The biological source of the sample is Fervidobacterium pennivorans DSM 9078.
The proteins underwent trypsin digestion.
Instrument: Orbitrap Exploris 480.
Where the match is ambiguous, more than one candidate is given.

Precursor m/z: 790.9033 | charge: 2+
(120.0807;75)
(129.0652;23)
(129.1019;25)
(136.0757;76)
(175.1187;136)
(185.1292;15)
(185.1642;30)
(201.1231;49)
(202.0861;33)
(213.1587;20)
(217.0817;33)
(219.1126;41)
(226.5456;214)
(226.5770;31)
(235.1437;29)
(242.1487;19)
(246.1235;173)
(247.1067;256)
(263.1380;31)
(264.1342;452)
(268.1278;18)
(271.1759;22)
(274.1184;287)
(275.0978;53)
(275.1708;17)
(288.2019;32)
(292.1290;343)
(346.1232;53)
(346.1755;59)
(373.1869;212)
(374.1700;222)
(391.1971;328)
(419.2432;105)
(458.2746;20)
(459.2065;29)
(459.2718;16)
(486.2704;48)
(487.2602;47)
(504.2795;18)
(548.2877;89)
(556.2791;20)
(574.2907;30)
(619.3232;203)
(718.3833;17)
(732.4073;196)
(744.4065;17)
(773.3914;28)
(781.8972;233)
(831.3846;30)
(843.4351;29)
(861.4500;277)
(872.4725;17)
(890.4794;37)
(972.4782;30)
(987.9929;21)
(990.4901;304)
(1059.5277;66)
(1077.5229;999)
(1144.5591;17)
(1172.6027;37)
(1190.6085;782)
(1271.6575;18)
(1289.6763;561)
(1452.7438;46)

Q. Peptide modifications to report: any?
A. No.

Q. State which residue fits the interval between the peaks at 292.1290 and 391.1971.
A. The peaks are 99.0681 apart, matching valine (V) with residue mass 99.0684.

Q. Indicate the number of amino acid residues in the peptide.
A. Length: 13 residues.

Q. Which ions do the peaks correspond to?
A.
mz,ion
175.1187,y1 +R
288.2019,y2 +L
419.2432,y3 +M
548.2877,y4 +E
619.3232,y5 +A
732.4073,y6 +I
861.4500,y7 +E
990.4901,y8 +E
1077.5229,y9 +S
1190.6085,y10 +L
1289.6763,y11 +V
1452.7438,y12 +Y
292.1290,b2 +QY
391.1971,b3 +V
504.2795,b4 +L
271.1759,y2-NH3
843.4351,y7-H2O
972.4782,y8-H2O
1172.6027,y10-H2O
1271.6575,y11-H2O
274.1184,b2-H2O
373.1869,b3-H2O
374.1700,b3-NH3
486.2704,b4-H2O
487.2602,b4-NH3
574.2907,b5-NH3
831.3846,b7-H2O
1144.5591,b10-H2O
264.1342,a2
781.8972,precursor-H2O++
185.1292,internal IA
185.1642,internal VL-CO
201.1231,internal LS
213.1587,internal VL
217.0817,internal SE
235.1437,internal YV-CO
263.1380,internal YV
346.1232,internal SEE
459.2065,internal LSEE
136.0757,immonium Y

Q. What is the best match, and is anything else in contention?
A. QYVLSEEIAEMLR
Conf.: 0.99
Runners-up: none close

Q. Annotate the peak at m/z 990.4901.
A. The signal at m/z 990.4901 corresponds to y8, namely the last 8 residues (EEIAEMLR), charge 1+.

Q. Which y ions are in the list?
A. y1, y2, y3, y4, y5, y6, y7, y8, y9, y10, y11 and y12.

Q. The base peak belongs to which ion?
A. The peak at m/z 1077.5229 is assigned to y9, which represents the last 9 residues (SEEIAEMLR), charge 1+.